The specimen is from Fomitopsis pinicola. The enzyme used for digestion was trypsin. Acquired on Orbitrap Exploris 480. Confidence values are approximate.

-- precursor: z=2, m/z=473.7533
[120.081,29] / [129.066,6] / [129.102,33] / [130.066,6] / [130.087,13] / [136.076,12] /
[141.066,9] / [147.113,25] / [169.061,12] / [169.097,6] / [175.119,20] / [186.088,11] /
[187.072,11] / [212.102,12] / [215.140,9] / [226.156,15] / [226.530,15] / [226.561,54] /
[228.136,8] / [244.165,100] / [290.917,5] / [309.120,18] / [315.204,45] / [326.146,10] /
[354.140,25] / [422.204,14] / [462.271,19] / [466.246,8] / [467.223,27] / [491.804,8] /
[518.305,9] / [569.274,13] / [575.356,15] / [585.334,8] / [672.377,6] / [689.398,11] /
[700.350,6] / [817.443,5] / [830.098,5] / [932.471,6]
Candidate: EGANLFAPK
How sure: firm, 99%
Elemental formula: C43H67N11O13
Error: +0.1 ppm
Explained intensity: 62%
Backbone bonds with an ion: 7 of 8
Protein match: Dipeptidyl-peptidase V (FOMPIDRAFT_96641, S8EPY5)
Position in protein: 13-21
Residues the ladder does not order: E1-G2
Peaks accounted for: immonium F (120.081) | GA internal (129.066) | y1-H2O (129.102) | y1-NH3 (130.087) | y1 (147.113) | b2-H2O (169.061) | AP internal (169.097) | AN internal (186.088) | b2 (187.072) | y2-H2O (226.156) | NL internal (228.136) | y2 (244.165) | y3 (315.204) | b4-H2O (354.140) | y4 (462.271) | b5-H2O (467.223) | y5 (575.356) | y6-NH3 (672.377) | y6 (689.398)